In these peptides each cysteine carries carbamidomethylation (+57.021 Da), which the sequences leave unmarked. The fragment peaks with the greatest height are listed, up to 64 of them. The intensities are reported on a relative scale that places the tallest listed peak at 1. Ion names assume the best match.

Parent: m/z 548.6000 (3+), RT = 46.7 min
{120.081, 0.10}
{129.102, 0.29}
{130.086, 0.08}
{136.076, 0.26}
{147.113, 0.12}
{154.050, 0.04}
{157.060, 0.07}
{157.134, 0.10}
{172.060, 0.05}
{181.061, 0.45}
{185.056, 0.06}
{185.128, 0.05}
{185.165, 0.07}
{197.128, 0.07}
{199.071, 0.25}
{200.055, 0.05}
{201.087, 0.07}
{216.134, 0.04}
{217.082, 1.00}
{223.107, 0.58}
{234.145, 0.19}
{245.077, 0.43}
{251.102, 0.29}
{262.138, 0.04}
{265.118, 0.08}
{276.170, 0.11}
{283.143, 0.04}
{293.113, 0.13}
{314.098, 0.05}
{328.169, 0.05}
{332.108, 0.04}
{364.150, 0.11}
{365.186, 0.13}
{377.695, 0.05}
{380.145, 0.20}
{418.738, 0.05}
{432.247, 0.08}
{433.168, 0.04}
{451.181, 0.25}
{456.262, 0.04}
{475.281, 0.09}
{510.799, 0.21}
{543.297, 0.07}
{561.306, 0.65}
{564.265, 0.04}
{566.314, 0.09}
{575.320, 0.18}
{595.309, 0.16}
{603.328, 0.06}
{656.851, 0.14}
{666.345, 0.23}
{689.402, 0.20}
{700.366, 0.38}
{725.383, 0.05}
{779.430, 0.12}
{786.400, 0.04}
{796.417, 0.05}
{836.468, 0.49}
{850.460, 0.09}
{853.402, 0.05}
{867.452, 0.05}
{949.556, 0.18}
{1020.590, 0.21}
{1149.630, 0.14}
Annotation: 147.113 -> y1; 234.145 -> y2; 365.186 -> y3; 561.306 -> y5; 689.402 -> y6; 836.468 -> y7; 418.738 -> y7^2+; 949.556 -> y8; 475.281 -> y8^2+; 1020.590 -> y9; 510.799 -> y9^2+; 1149.630 -> y10; 575.320 -> y10^2+; 656.851 -> y11^2+; 700.366 -> y12^2+; 245.077 -> b2; 332.108 -> b3; 129.102 -> y1-H2O; 130.086 -> y1-NH3; 216.134 -> y2-H2O; 543.297 -> y5-H2O; 566.314 -> y10-H2O^2+; 314.098 -> b3-H2O; 217.082 -> a2; 157.134 -> int(AI-CO); 185.128 -> int(AI); 197.128 -> int(PV); 201.087 -> int(EA); 223.107 -> int(SY-CO); 251.102 -> int(SY); 265.118 -> int(YE-CO); 276.170 -> int(FK); 293.113 -> int(YE); 328.169 -> int(PVM); 364.150 -> int(YEA); 380.145 -> int(ESY); 451.181 -> int(SYEA); 456.262 -> int(KPVM); 120.081 -> imm F; 136.076 -> imm Y
Putative IDs: {"DESYEAIFKPVMSK": "90%"}
Modifications: none
Elemental formula: C74H114N16O24S
Precursor error: -8.0 ppm
Source protein: Histone deacetylase 1 (HDAC1, Q13547)
Taxon: Homo sapiens
Residues whose order the peaks leave open: D1-E2, P10-V11

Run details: Taxon: Homo sapiens. Fragmented by HCD.